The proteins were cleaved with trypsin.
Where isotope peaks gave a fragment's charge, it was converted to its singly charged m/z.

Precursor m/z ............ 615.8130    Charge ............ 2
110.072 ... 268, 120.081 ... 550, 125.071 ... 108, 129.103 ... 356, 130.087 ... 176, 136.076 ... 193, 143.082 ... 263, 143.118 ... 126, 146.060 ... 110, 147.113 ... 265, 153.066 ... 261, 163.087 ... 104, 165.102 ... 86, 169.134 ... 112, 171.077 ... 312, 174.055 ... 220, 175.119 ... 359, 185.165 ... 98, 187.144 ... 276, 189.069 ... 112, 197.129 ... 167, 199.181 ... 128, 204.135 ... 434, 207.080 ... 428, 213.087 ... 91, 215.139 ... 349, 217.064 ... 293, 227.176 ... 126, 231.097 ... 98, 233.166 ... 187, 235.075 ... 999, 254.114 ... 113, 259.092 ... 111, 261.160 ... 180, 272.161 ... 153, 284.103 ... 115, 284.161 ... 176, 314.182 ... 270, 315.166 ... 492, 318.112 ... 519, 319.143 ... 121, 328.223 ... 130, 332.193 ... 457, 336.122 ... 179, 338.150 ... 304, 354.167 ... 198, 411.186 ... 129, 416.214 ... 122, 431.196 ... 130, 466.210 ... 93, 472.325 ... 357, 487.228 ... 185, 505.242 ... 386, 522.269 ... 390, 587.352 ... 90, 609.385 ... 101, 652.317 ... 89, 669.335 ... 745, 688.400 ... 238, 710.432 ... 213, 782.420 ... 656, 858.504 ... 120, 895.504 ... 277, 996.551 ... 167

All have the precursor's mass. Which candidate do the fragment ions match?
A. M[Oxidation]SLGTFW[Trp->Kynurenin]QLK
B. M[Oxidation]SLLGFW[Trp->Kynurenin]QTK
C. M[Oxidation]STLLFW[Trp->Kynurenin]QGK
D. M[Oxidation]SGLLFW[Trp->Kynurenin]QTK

C, that is, M[Oxidation]STLLFW[Trp->Kynurenin]QGK. Matched b and y ions: 3 for A, 3 for B, 10 for C and 3 for D.

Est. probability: 90%
Annotation: 147.113 = y1 | 204.135 = y2 | 332.193 = y3 | 522.269 = y4 | 669.335 = y5 | 782.420 = y6 | 895.504 = y7 | 996.551 = y8 | 235.075 = b2 | 336.122 = b3 | 129.103 = y1-H2O | 130.087 = y1-NH3 | 314.182 = y3-H2O | 315.166 = y3-NH3 | 505.242 = y4-NH3 | 171.077 = b2-CH4SO | 217.064 = b2-H2O | 318.112 = b3-H2O | 431.196 = b4-H2O | 207.080 = a2 | 187.144 = internal TL-CO | 197.129 = internal TL-H2O | 199.181 = internal LL-CO | 215.139 = internal TL | 227.176 = internal LL | 233.166 = internal LF-CO | 261.160 = internal LF | 319.143 = internal W[Trp->Kynurenin]Q | 328.223 = internal TLL | 338.150 = internal FW[Trp->Kynurenin] | 466.210 = internal FW[Trp->Kynurenin]Q | 120.081 = Imm-F